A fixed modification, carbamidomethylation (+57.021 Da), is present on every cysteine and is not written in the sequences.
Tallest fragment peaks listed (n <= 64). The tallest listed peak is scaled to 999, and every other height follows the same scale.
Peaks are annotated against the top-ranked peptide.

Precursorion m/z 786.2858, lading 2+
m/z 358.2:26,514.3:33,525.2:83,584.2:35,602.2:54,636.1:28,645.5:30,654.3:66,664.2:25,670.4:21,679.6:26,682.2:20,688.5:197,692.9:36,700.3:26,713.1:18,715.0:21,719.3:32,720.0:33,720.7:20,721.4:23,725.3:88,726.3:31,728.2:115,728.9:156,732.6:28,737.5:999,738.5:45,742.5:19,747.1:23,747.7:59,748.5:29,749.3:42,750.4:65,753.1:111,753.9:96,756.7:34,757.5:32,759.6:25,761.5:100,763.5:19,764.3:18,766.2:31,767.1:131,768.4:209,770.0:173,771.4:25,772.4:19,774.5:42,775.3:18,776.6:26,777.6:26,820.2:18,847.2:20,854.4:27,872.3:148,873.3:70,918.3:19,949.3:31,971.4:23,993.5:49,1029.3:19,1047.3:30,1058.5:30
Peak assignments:
y4+ 358.2
y5+ 525.2
b7-H3PO4+ 602.2
y6+ 654.3
b7-H2O+ 682.2
b7+ 700.3
y7+ 725.3
y7+ 13C 726.3
y14++ 728.9
parent-H3PO4++ 737.5
b8-H3PO4+ 749.3
y8-H3PO4+ 774.5
b9-H3PO4+ 820.2
b8+ 847.2
y8-H2O+ 854.4
y8+ 872.3
b9+ 918.3
b10-H3PO4+ 949.3
y9+ 971.4
b10+ 1047.3
y10+ 1058.5
Interpretation: DSGS[+79.9663]SSVFAES[+79.9663]PGGK [45%]; else DS[+79.9663]GSSSVFAES[+79.9663]PGGK [35%]; else DSGSS[+79.9663]SVFAES[+79.9663]PGGK [15%]
Same sequence; the site is what is uncertain.
Protein's organism: Mus musculus

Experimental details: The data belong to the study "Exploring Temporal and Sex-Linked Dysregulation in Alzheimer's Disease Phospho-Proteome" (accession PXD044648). The sample was sourced from Mus musculus. Enzyme: trypsin. The peptide ions were fragmented by CID; the mass spectrometer was LTQ Orbitrap Elite. MS2 resolution: low (0.5 m/z tolerance).